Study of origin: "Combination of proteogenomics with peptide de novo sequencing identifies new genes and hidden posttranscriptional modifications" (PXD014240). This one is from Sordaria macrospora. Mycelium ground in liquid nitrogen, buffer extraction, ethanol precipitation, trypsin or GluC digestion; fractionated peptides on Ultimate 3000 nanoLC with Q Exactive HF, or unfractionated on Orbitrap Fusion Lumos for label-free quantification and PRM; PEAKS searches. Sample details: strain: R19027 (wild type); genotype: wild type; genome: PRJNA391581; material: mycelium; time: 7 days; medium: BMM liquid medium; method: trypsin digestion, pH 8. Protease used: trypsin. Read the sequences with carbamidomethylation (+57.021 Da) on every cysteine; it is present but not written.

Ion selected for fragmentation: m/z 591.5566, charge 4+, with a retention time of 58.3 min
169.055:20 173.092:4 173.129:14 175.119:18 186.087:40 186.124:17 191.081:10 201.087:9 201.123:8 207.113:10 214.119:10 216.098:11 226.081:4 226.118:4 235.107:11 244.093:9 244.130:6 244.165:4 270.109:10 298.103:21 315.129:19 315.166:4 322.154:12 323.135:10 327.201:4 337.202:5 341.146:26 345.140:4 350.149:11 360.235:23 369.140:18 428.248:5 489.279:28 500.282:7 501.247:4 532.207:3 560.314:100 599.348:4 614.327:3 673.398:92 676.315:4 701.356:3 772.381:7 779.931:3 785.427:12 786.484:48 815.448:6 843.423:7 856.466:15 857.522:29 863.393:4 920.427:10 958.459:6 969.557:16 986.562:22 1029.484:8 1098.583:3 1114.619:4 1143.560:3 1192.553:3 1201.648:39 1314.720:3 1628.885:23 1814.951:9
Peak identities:
m/z 175.12: y(1)
m/z 360.24: y(3)
m/z 489.28: y(4)
m/z 560.31: y(5)
m/z 673.40: y(6)
m/z 337.20: y(6)^2+
m/z 786.48: y(7)
m/z 857.52: y(8)
m/z 986.56: y(9)
m/z 1114.62: y(10)
m/z 1201.65: y(11)
m/z 1314.72: y(12)
m/z 1628.89: y(15)
m/z 1814.95: y(16)
m/z 186.09: b(2)
m/z 315.13: b(3)
m/z 298.10: b(3)-17
m/z 369.14: b(4)-17
m/z 532.21: b(5)-17
m/z 173.09: int. EA-28
m/z 173.13: int. IS-28
m/z 186.12: int. GK
m/z 201.09: int. EA
m/z 201.12: int. IS
m/z 207.11: int. AY-28
m/z 216.10: int. SQ
m/z 226.08: int. NE-18
m/z 235.11: int. AY
m/z 244.09: int. NE
m/z 244.13: int. DK
m/z 315.17: int. ADK
m/z 322.15: int. YW-28
m/z 345.14: int. SQE
m/z 350.15: int. YW
m/z 428.25: int. ADKI
m/z 501.25: int. WADK
Rank 1: ANEAYWADKISQEALLAEGKR, 0.99
Molecular formula: C104H163N29O34; Calculated mass: 2362.1917 Da; Precursor error: +2.4 ppm; Explained intensity: 76%; Backbone bonds with an ion: 15 of 20; Source protein: 5-methyltetrahydropteroyltriglutamate--homocysteine S-methyltransferase (SMACR_05345, A0A8S8ZWH3); Observed mass: 2362.197 Da; Residues the ladder does not order: A1-N2, A4-Y5, A7-K9, G19-K20